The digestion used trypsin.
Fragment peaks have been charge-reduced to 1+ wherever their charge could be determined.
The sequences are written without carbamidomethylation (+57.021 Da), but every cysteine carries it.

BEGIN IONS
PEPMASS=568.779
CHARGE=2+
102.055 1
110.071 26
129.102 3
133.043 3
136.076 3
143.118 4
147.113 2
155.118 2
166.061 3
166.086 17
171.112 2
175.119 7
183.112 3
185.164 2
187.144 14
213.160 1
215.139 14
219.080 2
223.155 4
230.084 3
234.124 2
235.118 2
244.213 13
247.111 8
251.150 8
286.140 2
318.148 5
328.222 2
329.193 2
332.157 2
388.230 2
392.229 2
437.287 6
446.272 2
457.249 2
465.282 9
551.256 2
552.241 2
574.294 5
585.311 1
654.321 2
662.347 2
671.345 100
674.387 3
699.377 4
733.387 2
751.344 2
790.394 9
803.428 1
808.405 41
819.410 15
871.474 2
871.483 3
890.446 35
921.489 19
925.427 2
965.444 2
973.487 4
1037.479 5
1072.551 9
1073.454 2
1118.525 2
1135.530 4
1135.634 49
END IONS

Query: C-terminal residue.
The residue is arginine (R).

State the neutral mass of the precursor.
The value is 1135.543 Da, the product of (m/z − 1.00728) and 2.

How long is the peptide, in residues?
10 residues in total.

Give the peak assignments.
175.12 y1, 329.19 y3, 457.25 y4, 585.31 y5, 819.41 y7, 890.45 y8, 1037.48 y9, 247.11 b2, 318.15 b3, 973.49 y9-CH4SO, 183.11 b2-CH4SO

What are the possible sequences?
VM[Oxidation]AFSQQGPR 99%

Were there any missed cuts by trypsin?
The peptide contains none.

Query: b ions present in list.
b2 and b3.

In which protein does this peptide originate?
AT-hook motif nuclear-localized protein (LOC104214459, A0A1U7V2F8, Nicotiana sylvestris), residues 131 to 140 (not unique: other genes encoding it, 2).